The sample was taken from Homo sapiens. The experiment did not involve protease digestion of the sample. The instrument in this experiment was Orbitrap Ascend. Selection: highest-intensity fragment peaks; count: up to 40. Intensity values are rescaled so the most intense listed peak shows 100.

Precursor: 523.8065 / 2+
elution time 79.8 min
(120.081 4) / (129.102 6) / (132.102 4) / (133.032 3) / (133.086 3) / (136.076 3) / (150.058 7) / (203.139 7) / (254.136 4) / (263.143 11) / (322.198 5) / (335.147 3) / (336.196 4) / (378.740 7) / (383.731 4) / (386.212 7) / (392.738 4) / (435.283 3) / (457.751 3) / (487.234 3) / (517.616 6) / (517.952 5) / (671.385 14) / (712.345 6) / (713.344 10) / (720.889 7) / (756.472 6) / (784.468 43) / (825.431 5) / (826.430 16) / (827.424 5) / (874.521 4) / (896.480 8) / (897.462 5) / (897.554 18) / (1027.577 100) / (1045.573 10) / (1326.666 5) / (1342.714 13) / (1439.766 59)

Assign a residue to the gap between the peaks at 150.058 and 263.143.
A difference of 113.085 is observed; it matches leucine or isoleucine (L/I), residue mass 113.084.

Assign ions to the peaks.
150.058 y1
263.143 y2
874.521 y7
671.385 b6
336.196 b6^2
784.468 b7
392.738 b7^2
897.554 b8
383.731 b7-H2O^2
756.472 a7

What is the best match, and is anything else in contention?
TATRQLLLM
P(correct): 98%
Other candidates: none

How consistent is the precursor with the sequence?
Referenced to the computed m/z of 523.8050, the error is +2.9 ppm.

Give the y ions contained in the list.
y1, y2 and y7.